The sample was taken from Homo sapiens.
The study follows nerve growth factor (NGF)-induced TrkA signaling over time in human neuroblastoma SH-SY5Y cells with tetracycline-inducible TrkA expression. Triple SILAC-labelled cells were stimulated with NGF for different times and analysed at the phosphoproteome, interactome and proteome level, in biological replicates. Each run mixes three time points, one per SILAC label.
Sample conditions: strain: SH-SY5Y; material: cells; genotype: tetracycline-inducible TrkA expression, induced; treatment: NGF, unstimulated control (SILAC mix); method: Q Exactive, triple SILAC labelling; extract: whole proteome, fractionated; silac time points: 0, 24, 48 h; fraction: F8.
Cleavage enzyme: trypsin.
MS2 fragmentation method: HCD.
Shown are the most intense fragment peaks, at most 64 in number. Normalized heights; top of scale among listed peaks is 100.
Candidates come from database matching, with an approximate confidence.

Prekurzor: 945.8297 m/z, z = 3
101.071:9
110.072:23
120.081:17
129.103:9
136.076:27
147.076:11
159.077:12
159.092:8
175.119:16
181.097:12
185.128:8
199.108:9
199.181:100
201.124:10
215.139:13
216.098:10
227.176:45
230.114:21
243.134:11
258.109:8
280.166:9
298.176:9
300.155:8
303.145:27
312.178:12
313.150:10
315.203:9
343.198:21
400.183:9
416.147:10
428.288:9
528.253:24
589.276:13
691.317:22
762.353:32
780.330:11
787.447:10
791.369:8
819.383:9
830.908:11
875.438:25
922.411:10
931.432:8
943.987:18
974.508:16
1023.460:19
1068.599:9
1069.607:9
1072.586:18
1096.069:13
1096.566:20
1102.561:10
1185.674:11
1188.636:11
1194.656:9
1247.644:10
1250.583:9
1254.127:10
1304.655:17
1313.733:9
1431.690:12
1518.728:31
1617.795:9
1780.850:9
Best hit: LITGATSPTVLYVSGGNTQVIAYSEHR via the M+1 peak, 90%
Calculated mass: 2833.4610 Da; Matched intensity: 63%; Cleavages seen: 15 of 26; Precursor neutral mass: 2834.467 Da (M+1 peak); Stretches of unproven order: G4-S7, P8-L11, G15-T18, S24-E25
Peak assignments: 101.071 = Q immonium | 110.072 = H immonium | 136.076 = Y immonium | 159.077 = TG internal | 175.119 = y1 | 181.097 = PT-H2O internal | 185.128 = IA internal | 199.108 = PT internal | 199.181 = a2 | 201.124 = TV internal | 215.139 = IT internal | 216.098 = NT internal | 227.176 = b2 | 230.114 = TQ internal | 280.166 = PTV-H2O internal | 298.176 = PTV internal | 312.178 = y2 | 343.198 = ITGA internal | 528.253 = y4 | 691.317 = y5 | 762.353 = y6 | 875.438 = y7 | 974.508 = y8 | 1096.069 = y20²⁺ | 1096.566 = y20²⁺ M+1 | 1102.561 = y9 | 1254.127 = y24²⁺ | 1304.655 = y25²⁺ | 1431.690 = y13 | 1518.728 = y14 | 1617.795 = y15 | 1780.850 = y16